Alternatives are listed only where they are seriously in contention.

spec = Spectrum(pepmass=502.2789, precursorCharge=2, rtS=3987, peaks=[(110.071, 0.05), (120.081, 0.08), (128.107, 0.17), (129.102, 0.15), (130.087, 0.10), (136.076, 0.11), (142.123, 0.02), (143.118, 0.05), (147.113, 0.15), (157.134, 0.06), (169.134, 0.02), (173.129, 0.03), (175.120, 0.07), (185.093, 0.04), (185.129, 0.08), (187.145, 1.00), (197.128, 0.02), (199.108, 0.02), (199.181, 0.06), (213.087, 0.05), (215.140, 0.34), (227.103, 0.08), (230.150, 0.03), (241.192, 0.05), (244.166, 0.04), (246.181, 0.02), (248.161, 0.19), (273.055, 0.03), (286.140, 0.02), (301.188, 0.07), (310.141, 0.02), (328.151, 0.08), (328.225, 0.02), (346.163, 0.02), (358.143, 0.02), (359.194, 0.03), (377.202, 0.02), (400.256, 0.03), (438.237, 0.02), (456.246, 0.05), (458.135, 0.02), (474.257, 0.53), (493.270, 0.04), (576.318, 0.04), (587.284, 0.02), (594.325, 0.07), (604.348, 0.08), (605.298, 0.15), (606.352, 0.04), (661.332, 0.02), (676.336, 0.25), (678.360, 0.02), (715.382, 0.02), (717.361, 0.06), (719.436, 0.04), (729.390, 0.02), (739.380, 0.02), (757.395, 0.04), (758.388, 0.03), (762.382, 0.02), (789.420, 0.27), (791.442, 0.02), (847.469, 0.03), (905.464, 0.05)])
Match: TLIAMPETK
Estimated probability: 99%
Runners-up: -
PTMs: none | Elemental formula: C44H78N10O14S | Monoisotopic mass: 1002.5420 Da | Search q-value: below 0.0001 | Protein: 3-hydroxyisobutyryl-CoA hydrolase, mitochondrial (A0A8R2QV38) | Location: 144-152 | Taxon: Bombyx mori | Measured neutral mass: 1002.543 Da | Residues the ladder does not order: T1-L2
Fragment annotation: 129.102: y(1)-H2O, 130.087: y(1)-NH3, 147.113: y(1), 157.134: internal IA-CO, 185.129: internal IA, 187.145: a(2), 197.128: b(2)-H2O, 199.108: internal PE-CO, 215.140: b(2), 227.103: internal PE, 230.150: y(2)-H2O, 248.161: y(2), 310.141: internal PET-H2O, 328.151: internal PET, 328.225: b(3), 358.143: internal MPE, 359.194: y(3)-H2O, 377.202: y(3), 456.246: y(4)-H2O, 474.257: y(4), 493.270: precursor-H2O++, 587.284: y(5)-H2O, 605.298: y(5), 676.336: y(6), 789.420: y(7)

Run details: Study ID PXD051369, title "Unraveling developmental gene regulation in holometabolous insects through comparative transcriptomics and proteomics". The sample was obtained from Bombyx mori. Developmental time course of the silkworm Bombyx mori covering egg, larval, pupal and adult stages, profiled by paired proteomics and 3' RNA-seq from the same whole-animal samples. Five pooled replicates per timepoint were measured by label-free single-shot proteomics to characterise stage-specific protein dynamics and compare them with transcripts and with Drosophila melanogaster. Conditions of this sample: material: whole animal; time: pupa, day 3 post-pupation; stage: pupa. Digestion was done with trypsin. Spectra were recorded on Orbitrap Exploris 480 using HCD fragmentation.